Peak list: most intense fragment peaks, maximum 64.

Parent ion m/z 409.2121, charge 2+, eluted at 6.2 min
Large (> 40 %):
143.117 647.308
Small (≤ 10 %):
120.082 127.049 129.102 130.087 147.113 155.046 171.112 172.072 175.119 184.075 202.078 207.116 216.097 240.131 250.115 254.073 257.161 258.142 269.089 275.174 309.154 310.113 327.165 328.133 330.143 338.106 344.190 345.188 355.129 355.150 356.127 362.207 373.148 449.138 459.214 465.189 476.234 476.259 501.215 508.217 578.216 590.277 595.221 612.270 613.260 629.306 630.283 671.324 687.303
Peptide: GIGNNSQK [very strong, 99%]
Precursor error: +0.8 ppm | Share of listed intensity explained: 76% | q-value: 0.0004 | Precursor neutral mass: 816.410 Da
What each peak is:
147.113	y1
275.174	y2
362.207	y3
476.234	y4
590.277	y5
647.308	y6
171.112	b2
671.324	b7
129.102	y1-H2O
130.087	y1-NH3
257.161	y2-H2O
258.142	y2-NH3
344.190	y3-H2O
345.188	y3-NH3
459.214	y4-NH3
629.306	y6-H2O
630.283	y6-NH3
143.117	a2
172.072	internal GN
184.075	internal NS-H2O
202.078	internal NS
216.097	internal SQ
330.143	internal NSQ
373.148	internal GNNS

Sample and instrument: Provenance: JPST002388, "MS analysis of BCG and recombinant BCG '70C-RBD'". Experimental condition: organism: Mycobacterium bovis BCG; medium: Sauton medium; extract: SDS-PAGE gel band, in-gel trypsin digest. Proteolysis was carried out with trypsin. Instrument = TripleTOF 5600.